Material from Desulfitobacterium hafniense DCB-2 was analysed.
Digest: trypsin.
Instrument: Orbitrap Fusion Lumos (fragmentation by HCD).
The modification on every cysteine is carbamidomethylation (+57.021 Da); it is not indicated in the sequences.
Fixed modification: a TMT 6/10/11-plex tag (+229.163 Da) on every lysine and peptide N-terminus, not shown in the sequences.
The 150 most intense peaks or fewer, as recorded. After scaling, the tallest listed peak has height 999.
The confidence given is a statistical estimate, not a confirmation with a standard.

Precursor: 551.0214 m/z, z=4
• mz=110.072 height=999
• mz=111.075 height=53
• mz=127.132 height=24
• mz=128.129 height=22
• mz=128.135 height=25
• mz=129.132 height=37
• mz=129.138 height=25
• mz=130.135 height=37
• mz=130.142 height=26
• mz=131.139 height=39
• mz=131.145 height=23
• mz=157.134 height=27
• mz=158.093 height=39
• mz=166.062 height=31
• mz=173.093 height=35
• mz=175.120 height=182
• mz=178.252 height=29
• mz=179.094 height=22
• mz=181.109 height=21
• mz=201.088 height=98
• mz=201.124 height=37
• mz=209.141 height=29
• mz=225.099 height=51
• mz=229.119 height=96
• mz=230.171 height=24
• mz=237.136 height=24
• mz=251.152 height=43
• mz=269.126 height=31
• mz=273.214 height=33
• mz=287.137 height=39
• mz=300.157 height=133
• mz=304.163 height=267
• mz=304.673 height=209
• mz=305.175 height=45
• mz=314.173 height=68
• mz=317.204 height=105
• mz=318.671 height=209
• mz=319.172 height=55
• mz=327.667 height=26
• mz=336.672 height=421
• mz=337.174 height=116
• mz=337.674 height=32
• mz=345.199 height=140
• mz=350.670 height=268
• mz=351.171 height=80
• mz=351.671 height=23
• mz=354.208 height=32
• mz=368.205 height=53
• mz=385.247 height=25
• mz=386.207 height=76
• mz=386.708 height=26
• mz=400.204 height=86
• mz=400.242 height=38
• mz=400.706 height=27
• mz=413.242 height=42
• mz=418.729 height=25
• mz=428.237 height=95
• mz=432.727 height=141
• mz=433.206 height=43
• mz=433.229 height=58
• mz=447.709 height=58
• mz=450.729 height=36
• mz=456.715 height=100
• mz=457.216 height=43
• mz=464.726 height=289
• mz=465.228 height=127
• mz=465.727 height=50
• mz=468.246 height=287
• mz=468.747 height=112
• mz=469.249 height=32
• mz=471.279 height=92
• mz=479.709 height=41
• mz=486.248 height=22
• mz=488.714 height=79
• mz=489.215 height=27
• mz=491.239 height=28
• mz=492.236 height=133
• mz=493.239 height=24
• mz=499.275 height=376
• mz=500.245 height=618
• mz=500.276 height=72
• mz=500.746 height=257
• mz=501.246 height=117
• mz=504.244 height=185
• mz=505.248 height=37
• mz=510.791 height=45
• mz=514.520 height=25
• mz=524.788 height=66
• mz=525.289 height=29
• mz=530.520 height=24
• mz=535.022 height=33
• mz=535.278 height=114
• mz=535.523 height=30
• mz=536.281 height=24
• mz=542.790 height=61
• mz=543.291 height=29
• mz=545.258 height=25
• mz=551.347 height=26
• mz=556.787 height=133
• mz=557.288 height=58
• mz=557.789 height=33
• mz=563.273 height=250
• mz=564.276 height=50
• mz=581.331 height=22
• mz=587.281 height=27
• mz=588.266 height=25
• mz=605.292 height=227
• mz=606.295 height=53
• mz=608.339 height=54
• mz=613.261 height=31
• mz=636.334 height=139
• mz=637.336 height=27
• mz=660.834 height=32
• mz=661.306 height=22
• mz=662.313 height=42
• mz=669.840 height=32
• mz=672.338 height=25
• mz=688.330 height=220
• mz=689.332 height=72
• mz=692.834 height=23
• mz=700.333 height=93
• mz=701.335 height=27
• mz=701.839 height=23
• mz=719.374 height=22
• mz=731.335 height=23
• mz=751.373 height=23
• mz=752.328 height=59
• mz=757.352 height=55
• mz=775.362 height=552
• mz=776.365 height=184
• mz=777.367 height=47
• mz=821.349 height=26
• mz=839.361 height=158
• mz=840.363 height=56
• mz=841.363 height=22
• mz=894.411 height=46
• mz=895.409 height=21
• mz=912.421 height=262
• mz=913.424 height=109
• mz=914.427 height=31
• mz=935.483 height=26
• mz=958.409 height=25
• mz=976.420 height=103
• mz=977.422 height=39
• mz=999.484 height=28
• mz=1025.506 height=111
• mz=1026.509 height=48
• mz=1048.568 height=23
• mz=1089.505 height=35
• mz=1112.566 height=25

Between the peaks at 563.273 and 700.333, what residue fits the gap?
Subtraction gives 137.060, which matches the residue mass of histidine (H) (137.059).

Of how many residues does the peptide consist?
It contains 17 residues.

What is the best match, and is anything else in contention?
- DM(ox)AHVEAIIHSM(ox)TAEER, 0.99

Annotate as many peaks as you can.
immonium H (110.072); b7(2+) (500.245); y7-CH4SO (775.362); b3-CH4SO (499.275); b6(2+) (464.726); b4(2+) (350.670); y2 (304.163); y8-CH4SO (912.421); b7(2+) isotope (500.746); b3 (563.273); y5 (605.292); y6-CH4SO (688.330); y4 (504.244); y7-CH4SO isotope (776.365); y1 (175.120); y7 (839.361); b1 (345.199); b4-CH4SO (636.334); int(VEA) (300.157); b8(2+) (556.787); b2 (492.236); b6(2+) isotope (465.228); b7(2+) 2nd isotope (501.246); a3 (535.278); y9-CH4SO (1025.506); y8-CH4SO isotope (913.424); a1 (317.204); y8 (976.420); y8-CH4SO(2+) (456.715); int(EA) (201.088); int(VE) (229.119); b2-CH4SO (428.237); b4 (700.333); b5(2+) (400.204); b4(2+) isotope (351.171); y8(2+) (488.714); y6-CH4SO isotope (689.332); b3-CH4SO isotope (500.276); int(EAI) (314.173); y6 (752.328); b8(2+) isotope (557.288); y7 isotope (840.363); immonium H isotope (111.075); y5 isotope (606.295); int(HS) (225.099); b3 isotope (564.276); b6(2+) 2nd isotope (465.727); y9-CH4SO isotope (1026.509); y7-CH4SO 2nd isotope (777.367); y3 (433.206); int(IH) (251.152); y8-CH4SO(2+) isotope (457.216); int(VEAI) (413.242); y8-H2O(2+) (479.709); y8 isotope (977.422); y2-NH3 (287.137); y1-NH3 (158.093); reporter (131.139); reporter (129.132); y4 isotope (505.248); int(VE-CO) (201.124); reporter (130.135); y9 (1089.505); int(TA) (173.093); b8(2+) 2nd isotope (557.789); precursor-CH4SO(4+) (535.022); y8-CH4SO 2nd isotope (914.427); int(HV-CO) (209.141); b7-H2O(2+) (491.239); b7 (999.484); b4 isotope (701.335); b4-CH4SO isotope (637.336); b5(2+) isotope (400.706); y8(2+) isotope (489.215); y5-H2O (587.281); y7-H2O (821.349); b7-CH4SO (935.483); reporter (130.142); y8-H2O (958.409); b8 (1112.566); y5-NH3 (588.266); reporter (128.135); a4 (672.338); y9(2+) (545.258); reporter (129.138); whole tag (230.171); a3 isotope (536.281); int(HV) (237.136); b2 isotope (493.239); reporter (127.132); y12-H2O(2+) (692.834); y13(2+) (751.373); b4(2+) 2nd isotope (351.671); b8-CH4SO (1048.568); reporter (131.145); y7 2nd isotope (841.363); y13-CH4SO(2+) (719.374); reporter (128.129)